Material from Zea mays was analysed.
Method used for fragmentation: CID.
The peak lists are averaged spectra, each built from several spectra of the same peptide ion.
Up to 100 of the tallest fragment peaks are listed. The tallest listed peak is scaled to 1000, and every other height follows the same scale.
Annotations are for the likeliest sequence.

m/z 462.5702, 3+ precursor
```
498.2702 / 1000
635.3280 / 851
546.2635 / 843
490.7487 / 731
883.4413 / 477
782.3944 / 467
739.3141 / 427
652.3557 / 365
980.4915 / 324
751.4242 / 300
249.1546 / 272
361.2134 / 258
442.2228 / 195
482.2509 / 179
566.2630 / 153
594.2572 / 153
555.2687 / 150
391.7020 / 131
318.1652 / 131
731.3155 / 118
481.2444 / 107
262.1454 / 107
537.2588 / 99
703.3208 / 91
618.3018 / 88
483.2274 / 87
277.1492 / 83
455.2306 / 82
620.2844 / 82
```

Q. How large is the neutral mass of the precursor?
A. By the relation M = (m/z − 1.00728) × 3, M is 1384.689 Da.

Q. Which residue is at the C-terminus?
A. The residue is arginine (R).

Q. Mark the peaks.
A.
262.1454  y2 +SR
361.2134  y3 +V
498.2702  y4 +H
635.3280  y5 +H
318.1652  y5++
782.3944  y6 +F
391.7020  y6++
883.4413  y7 +T
442.2228  y7++
980.4915  y8 +P
490.7487  y8++
555.2687  y9++ +E
277.1492  b2 +YI
481.2444  y4-NH3
618.3018  y5-NH3
546.2635  y9-H2O++
249.1546  a2
483.2274  internal PTFH
620.2844  internal PTFHH

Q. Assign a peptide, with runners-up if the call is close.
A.
1. YIEPTFHHVSR | 99%

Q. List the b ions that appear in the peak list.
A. b2.